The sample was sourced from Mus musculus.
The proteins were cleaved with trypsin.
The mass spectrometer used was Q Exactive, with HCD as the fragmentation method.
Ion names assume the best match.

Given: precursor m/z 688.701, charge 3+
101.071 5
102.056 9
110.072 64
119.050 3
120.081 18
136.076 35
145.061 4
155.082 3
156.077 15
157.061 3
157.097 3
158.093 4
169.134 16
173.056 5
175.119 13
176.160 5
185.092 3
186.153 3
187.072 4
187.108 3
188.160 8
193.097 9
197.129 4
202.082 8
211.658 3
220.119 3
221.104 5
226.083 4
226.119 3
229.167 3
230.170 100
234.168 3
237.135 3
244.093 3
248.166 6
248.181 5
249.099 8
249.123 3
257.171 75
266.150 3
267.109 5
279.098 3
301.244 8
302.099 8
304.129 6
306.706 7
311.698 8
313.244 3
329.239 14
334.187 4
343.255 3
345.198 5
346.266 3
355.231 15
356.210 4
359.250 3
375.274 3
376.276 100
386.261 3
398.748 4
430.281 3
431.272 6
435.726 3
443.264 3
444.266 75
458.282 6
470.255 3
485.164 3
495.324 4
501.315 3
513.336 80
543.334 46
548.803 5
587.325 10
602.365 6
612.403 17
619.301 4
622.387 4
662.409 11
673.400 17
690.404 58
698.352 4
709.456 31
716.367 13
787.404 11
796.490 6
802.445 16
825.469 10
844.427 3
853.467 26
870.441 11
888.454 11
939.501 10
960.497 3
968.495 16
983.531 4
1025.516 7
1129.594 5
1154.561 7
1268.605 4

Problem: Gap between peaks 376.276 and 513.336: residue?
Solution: With a residue mass of 137.059, histidine (H) matches the gap of 137.060.

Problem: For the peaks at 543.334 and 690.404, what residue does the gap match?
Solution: They sit 147.070 apart, and that matches phenylalanine (F) (residue mass 147.068).

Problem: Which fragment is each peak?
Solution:
* 102.056 = immonium E
* 110.072 = immonium H
* 120.081 = immonium F
* 136.076 = immonium Y
* 145.061 = internal-N[Deamidated]G-CO
* 157.097 = internal-SP-CO
* 169.134 = internal-PV-CO
* 173.056 = internal-N[Deamidated]G
* 185.092 = internal-SP
* 187.072 = internal-GE
* 197.129 = internal-PV
* 202.082 = internal-NS
* 226.083 = internal-EN-H2O
* 230.170 = cleaved tag
* 237.135 = internal-VH
* 244.093 = internal-EN
* 257.171 = y2²⁺
* 279.098 = internal-YN[Deamidated]
* 301.244 = a1
* 302.099 = internal-N[Deamidated]GE
* 306.706 = y3²⁺
* 329.239 = b1
* 334.187 = internal-PVH
* 355.231 = y4²⁺
* 359.250 = y1-NH3
* 376.276 = y1
* 398.748 = y5²⁺
* 444.266 = b2
* 495.324 = y2-H2O
* 513.336 = y2
* 543.334 = b3
* 548.803 = y8²⁺
* 612.403 = y3
* 662.409 = a4
* 690.404 = b4
* 709.456 = y4
* 796.490 = y5
* 825.469 = a5
* 853.467 = b5
* 968.495 = b6
* 1025.516 = b7
* 1154.561 = b8
* 1268.605 = b9

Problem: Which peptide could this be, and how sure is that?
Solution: [TMT6plex]-VDVFYN[Deamidated]GENSPVHK[TMT6plex] (near certain)

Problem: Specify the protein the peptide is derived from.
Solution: Mitochondrial translation release factor in rescue (Mtrfr, Q80VP5), residues 119 to 132.

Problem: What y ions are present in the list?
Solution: y1, y2, y3, y4, y5 and y8.

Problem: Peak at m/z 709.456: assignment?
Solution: The ion at m/z 709.456 is y4, corresponding to the last 4 residues (PVHK), charge 1+.

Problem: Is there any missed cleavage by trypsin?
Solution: Missed cleavages: none.